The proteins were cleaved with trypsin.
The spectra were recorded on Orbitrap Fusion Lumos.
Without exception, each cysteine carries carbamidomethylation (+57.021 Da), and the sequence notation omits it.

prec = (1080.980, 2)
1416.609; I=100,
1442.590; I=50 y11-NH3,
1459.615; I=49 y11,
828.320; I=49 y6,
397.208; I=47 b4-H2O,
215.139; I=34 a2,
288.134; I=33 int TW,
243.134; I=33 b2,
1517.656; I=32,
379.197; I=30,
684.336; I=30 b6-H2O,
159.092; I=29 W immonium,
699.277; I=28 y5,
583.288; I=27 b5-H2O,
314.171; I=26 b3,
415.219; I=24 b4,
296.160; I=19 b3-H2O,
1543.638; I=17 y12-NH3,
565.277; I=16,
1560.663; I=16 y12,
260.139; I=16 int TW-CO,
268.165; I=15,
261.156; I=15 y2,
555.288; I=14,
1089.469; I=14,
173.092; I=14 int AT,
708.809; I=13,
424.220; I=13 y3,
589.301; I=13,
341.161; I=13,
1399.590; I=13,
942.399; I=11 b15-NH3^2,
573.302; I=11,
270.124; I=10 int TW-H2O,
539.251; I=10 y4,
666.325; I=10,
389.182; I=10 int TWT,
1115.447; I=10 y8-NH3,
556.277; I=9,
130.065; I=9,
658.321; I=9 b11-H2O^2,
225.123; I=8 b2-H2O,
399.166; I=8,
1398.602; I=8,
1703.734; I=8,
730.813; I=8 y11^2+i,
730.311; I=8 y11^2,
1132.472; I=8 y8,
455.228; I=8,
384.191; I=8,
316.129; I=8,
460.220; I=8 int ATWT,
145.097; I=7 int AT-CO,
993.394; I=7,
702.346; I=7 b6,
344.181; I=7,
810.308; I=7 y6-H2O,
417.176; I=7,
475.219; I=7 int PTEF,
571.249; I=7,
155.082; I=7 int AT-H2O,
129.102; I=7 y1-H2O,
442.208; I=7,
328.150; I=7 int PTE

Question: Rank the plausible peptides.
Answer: ELATWTPTEFR[Deamidated]ECDYNK [90%]

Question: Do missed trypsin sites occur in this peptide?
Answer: No, none.

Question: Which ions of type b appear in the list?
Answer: b2, b3, b4 and b6.

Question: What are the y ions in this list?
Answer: y2, y3, y4, y5, y6, y8, y11 and y12.

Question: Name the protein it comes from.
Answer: Protein S100-A3 (S100A3, P33764), residues 41 to 57.